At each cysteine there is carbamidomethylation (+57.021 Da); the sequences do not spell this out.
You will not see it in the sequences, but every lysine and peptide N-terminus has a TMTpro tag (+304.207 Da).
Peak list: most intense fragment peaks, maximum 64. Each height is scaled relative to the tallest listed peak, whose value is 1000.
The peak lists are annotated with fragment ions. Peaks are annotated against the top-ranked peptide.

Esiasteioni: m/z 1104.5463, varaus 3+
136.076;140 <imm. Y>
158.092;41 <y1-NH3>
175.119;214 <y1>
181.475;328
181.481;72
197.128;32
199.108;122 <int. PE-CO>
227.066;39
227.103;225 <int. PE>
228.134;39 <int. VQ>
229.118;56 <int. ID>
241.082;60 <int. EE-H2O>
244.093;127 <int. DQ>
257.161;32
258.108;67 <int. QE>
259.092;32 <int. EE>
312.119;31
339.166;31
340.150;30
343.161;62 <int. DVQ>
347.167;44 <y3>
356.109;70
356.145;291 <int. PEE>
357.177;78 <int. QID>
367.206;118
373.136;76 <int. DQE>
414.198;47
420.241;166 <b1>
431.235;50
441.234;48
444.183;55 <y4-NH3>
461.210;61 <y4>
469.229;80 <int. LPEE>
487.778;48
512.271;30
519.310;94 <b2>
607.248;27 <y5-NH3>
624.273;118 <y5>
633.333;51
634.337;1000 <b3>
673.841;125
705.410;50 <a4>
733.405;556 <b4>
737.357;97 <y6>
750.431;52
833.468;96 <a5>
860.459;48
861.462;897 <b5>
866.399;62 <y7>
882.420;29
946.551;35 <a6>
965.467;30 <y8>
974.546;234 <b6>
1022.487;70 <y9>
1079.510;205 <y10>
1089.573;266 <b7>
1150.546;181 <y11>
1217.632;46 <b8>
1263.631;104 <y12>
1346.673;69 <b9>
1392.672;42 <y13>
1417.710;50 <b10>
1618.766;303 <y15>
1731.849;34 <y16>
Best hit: DVDVQIDQEAYLPEEIAGGVEIYNGDR
Reliability: 99%
Modified residues: only the fixed ones
Chemical formula: C138[13C]7H224N34[15N]2O52
Mass error: +0.1 ppm
From protein: V-type proton ATPase subunit E 1 (Atp6v1e1, P50518)
Location: 162-188
Residues the ladder does not order: P13-E14, G25-D26

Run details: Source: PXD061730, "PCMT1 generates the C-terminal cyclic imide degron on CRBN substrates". The study's record names Homo sapiens and Mus musculus. Conditions of this sample: run type: fraction series; material: hippocampus; tmt channels: wild type and Crbn knockout mice (4 each); fraction: 14. Digestion enzyme: trypsin. Run on Orbitrap Eclipse, fragmented with HCD.